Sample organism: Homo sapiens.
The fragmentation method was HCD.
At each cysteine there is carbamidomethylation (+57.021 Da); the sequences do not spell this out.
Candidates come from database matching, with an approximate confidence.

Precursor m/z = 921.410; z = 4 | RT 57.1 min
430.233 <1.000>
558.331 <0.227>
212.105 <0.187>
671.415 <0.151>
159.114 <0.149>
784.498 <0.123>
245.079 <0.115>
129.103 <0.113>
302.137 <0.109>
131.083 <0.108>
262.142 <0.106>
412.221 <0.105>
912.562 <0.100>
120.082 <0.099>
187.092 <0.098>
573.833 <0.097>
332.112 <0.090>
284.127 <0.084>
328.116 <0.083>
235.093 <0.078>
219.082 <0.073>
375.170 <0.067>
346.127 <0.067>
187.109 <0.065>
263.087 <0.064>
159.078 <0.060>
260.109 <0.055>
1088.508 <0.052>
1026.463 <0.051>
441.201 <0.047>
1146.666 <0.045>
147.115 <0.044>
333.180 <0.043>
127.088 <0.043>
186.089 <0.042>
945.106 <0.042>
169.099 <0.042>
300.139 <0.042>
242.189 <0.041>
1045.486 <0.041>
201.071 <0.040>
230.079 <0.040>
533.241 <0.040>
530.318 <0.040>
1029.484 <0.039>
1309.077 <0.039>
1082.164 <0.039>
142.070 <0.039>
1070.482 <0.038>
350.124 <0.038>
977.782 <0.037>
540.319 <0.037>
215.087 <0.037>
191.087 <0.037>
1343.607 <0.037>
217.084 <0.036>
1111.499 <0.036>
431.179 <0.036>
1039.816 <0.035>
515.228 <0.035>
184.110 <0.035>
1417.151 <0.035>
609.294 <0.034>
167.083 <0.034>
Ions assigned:
| m/z | ion |
|---|---|
| 147.115 | y1 +K |
| 262.142 | y2 +D |
| 333.180 | y3 +A |
| 430.233 | y4 +P |
| 558.331 | y5 +K |
| 671.415 | y6 +L |
| 784.498 | y7 +I |
| 912.562 | y8 +Q |
| 530.318 | y9++ +F |
| 1146.666 | y10 +S |
| 573.833 | y10++ |
| 129.103 | y1-H2O |
| 412.221 | y4-H2O |
| 540.319 | y5-H2O |
| 159.114 | internal-SV-CO |
| 169.099 | internal-PA |
| 186.089 | internal-NA |
| 187.109 | internal-SV |
| 191.087 | internal-MS-CO |
| 201.071 | internal-MS-H2O |
| 217.084 | internal-DE-CO |
| 219.082 | internal-MS |
| 230.079 | internal-DN |
| 242.189 | internal-LK |
| 245.079 | internal-DE |
| 260.109 | internal-GAM |
| 284.127 | internal-PAD |
| 302.137 | internal-SVD |
| 328.116 | internal-DET-H2O |
| 332.112 | internal-MMS-H2O |
| 346.127 | internal-DET |
| 350.124 | internal-MMS |
| 431.179 | internal-SVDE |
| 120.082 | imm F |
Likeliest peptide: [Carbamyl]-PNYCGEFDNAGAMMSVDETLMCSFQILKPADK (confidence 0.90)
Modifications: carbamylation on the N-terminus; Cleavages seen: 10 of 31; Source protein: Serine/threonine-protein phosphatase PP1-alpha catalytic subunit (PPP1CA, P62136); Position in protein: 270-301; Organism: Homo sapiens; Neutral mass: 3681.611 Da; Order taken from the database: P1-C22